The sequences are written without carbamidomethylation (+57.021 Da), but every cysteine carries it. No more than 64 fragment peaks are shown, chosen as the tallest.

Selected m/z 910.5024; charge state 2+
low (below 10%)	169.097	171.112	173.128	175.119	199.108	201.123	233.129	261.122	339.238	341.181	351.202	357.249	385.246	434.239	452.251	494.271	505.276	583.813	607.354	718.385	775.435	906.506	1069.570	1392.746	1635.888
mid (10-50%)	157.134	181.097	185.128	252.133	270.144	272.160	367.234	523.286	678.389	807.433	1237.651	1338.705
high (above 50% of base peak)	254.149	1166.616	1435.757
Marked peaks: 157.134 a2; 169.097 int. AP; 171.112 int. PT-CO; 173.128 int. LS-CO; 175.119 y1; 181.097 int. PT-H2O; 185.128 b2; 199.108 int. PT; 201.123 int. LS; 233.129 int. PY-CO; 252.133 int. PTA-H2O; 254.149 b3-H2O; 261.122 int. PY; 270.144 int. PTA; 272.160 b3; 357.249 a4; 367.234 b4-H2O; 385.246 b4; 494.271 y4; 583.813 y10++; 607.354 y5; 678.389 y6; 718.385 y13++; 807.433 y7; 906.506 y8; 1069.570 y9; 1166.616 y10; 1237.651 y11; 1338.705 y12; 1435.757 y13; 1635.888 y15
Plausible peptides:
1) ALSLPTAPYVEALTFAR [99%]
Precursor mass error: +1.2 ppm; Intensity explained: 93%; Cleavages seen: 13 of 16; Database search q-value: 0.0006; Neutral mass: 1818.990 Da

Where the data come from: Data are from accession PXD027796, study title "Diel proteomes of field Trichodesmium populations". Experimental condition: organism: Trichodesmium; material: colonies of mixed morphology; setting: open ocean surface, subtropical Atlantic; extract: SDS protein extract, tryptic digest. The peptides result from digestion with trypsin. Mass spectrometer: Q Exactive HF.